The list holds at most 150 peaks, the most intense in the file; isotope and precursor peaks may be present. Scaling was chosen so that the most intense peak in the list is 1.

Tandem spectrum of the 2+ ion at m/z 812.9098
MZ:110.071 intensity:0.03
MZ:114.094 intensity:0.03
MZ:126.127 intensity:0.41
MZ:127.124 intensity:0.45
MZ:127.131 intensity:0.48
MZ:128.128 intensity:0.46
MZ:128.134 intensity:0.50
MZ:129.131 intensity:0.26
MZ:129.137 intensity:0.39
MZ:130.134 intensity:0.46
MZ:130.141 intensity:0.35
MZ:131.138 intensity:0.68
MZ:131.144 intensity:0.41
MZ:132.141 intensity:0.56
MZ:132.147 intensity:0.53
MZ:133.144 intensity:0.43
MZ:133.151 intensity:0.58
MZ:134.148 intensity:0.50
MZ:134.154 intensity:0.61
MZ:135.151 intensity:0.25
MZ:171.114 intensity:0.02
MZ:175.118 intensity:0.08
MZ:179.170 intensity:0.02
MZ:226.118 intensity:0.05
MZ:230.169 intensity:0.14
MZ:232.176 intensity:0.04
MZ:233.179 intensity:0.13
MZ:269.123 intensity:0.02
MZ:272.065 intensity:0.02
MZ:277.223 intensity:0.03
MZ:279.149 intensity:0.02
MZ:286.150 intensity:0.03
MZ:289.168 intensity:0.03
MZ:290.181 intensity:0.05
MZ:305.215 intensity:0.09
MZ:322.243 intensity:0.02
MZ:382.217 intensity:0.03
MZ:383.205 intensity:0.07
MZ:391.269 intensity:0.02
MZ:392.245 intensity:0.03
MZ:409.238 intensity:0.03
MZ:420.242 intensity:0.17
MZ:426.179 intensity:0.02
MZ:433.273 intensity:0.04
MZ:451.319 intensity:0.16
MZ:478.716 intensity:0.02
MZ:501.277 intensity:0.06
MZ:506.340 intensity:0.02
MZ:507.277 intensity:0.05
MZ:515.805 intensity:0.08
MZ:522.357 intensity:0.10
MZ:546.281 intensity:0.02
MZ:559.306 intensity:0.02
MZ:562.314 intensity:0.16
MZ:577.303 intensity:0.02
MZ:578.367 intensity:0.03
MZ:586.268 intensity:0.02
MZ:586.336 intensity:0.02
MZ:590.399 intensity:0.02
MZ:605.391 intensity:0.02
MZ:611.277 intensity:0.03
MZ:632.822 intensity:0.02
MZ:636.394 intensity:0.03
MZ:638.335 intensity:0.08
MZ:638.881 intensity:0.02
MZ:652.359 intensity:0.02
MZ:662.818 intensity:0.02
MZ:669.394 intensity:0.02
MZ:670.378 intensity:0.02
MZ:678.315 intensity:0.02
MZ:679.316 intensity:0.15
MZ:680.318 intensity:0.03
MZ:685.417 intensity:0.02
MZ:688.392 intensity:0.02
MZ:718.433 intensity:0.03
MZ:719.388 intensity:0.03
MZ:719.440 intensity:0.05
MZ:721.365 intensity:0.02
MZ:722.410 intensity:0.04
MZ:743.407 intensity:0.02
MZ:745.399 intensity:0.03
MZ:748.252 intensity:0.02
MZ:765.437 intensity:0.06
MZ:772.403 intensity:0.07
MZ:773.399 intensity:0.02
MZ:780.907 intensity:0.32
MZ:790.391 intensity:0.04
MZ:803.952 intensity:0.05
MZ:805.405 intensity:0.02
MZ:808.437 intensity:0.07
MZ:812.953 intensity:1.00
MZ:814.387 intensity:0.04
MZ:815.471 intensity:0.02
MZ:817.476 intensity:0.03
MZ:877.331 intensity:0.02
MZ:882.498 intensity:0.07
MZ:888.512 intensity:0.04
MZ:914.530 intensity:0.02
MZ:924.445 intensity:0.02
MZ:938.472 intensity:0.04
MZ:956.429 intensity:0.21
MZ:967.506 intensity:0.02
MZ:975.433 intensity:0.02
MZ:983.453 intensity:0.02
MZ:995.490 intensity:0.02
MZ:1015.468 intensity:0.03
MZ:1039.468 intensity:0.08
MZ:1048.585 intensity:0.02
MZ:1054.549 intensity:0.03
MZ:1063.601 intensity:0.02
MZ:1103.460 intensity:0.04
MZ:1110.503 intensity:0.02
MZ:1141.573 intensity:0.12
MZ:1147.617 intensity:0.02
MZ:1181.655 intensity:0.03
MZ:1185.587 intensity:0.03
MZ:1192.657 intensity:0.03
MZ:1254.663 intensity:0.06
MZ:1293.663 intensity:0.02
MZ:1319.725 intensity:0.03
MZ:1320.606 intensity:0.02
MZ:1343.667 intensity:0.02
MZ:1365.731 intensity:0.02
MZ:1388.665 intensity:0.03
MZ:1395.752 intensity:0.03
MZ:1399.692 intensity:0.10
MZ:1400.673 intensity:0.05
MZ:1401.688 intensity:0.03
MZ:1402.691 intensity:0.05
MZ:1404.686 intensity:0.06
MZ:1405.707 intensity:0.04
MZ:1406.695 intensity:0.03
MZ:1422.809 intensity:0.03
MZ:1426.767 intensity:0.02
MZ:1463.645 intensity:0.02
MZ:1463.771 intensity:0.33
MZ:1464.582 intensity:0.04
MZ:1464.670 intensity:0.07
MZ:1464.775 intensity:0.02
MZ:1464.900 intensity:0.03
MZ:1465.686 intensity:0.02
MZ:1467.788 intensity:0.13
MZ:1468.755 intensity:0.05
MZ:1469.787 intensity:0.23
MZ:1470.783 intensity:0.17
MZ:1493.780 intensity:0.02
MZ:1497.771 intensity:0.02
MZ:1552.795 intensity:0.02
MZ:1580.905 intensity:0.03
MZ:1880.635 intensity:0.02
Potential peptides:
- (tmtpro)-DSGDYNM(ox)AK(tmtpro) | 99%
Modified residues: a TMTpro tag on the N-terminus, oxidation on M7 and a TMTpro tag on K9 | Theoretical neutral mass: 1623.8060 Da | Neutral mass: 1623.805 Da
Assigned peaks:
131.14,reporter ion
134.15,reporter ion
133.15,reporter ion
132.14,reporter ion
132.15,reporter ion
128.13,reporter ion
134.15,reporter ion
127.13,reporter ion
130.13,reporter ion
128.13,reporter ion
127.12,reporter ion
133.14,reporter ion
131.14,reporter ion
126.13,reporter ion
129.14,reporter ion
130.14,reporter ion
780.91,prec-CH4SO^2
129.13,reporter ion
135.15,reporter ion
956.43,b_6
420.24,b_1
451.32,y_1
679.32,b_4
522.36,y_2
305.22,intact tag
1039.47,b_7-CH4SO
882.50,y_5-CH4SO
719.44,y_4-CH4SO
507.28,b_2
1103.46,b_7
680.32,b_4 isotope
1054.55,y_7-CH4SO
392.25,a_1
652.36,y_3-NH3
605.39,y_3-CH4SO
1110.50,b_8-CH4SO
546.28,b_3-H2O
669.39,y_3

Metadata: Taxon: Homo sapiens. Cleavage enzyme: trypsin. Instrument used: Orbitrap Astral. Fragmentation used: HCD.